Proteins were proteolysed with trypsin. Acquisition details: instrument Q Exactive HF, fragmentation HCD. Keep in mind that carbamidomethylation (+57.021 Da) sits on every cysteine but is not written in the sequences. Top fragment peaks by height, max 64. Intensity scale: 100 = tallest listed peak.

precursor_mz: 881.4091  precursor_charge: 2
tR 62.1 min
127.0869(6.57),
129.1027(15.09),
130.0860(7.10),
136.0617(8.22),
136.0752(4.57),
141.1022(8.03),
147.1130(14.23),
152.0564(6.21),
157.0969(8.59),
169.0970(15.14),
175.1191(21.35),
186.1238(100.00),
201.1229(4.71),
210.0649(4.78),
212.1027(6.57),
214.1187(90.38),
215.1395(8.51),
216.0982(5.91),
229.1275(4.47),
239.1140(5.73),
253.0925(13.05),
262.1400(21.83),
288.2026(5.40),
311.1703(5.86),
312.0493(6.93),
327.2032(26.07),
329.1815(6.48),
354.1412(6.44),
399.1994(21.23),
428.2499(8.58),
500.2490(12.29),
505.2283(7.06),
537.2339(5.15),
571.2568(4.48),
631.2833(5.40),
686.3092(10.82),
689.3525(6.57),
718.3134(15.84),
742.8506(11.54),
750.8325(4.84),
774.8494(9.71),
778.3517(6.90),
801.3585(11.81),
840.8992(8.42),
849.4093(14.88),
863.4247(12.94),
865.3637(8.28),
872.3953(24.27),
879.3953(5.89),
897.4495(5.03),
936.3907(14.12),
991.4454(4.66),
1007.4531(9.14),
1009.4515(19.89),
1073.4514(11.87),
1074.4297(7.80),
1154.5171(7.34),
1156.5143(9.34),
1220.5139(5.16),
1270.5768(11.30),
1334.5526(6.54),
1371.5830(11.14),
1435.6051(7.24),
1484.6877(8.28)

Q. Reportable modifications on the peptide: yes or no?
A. Yes, namely oxidation on M9.

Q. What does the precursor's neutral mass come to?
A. 1760.804 Da, where the mass equals 2 times (m/z − 1.00728).

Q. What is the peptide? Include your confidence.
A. {"NVLTNFHAM(ox)SMTHDK": "high, 95%", "NVLTNFHAMSM(ox)THDK": "very low, 5%"}

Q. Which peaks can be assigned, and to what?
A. [(147.1130, "y1 +K"), (262.1400, "y2 +D"), (399.1994, "y3 +H"), (500.2490, "y4 +T"), (631.2833, "y5 +M"), (718.3134, "y6 +S"), (865.3637, "y7 +M(ox)"), (936.3907, "y8 +A"), (1073.4514, "y9 +H"), (537.2339, "y9^2"), (1220.5139, "y10 +F"), (1334.5526, "y11 +N"), (1435.6051, "y12 +T"), (774.8494, "y13^2 +L"), (214.1187, "b2 +NV"), (327.2032, "b3 +L"), (428.2499, "b4 +T"), (689.3525, "b6 +NF"), (897.4495, "b8 +HA"), (750.8325, "b13^2"), (129.1027, "y1-H2O"), (130.0860, "y1-NH3"), (801.3585, "y7-CH4SO"), (1009.4515, "y9-CH4SO"), (505.2283, "y9-CH4SO^2"), (1156.5143, "y10-CH4SO"), (1484.6877, "y13-CH4SO"), (742.8506, "y13-CH4SO^2"), (186.1238, "a2"), (849.4093, "prec-CH4SO^2"), (872.3953, "prec-H2O^2"), (215.1395, "int. LT"), (216.0982, "int. TN"), (239.1140, "int. TH"), (253.0925, "int. HD"), (311.1703, "int. LTN-H2O"), (329.1815, "int. LTN"), (354.1412, "int. THD")]

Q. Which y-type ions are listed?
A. y1, y2, y3, y4, y5, y6, y7, y8, y9, y10, y11, y12 and y13.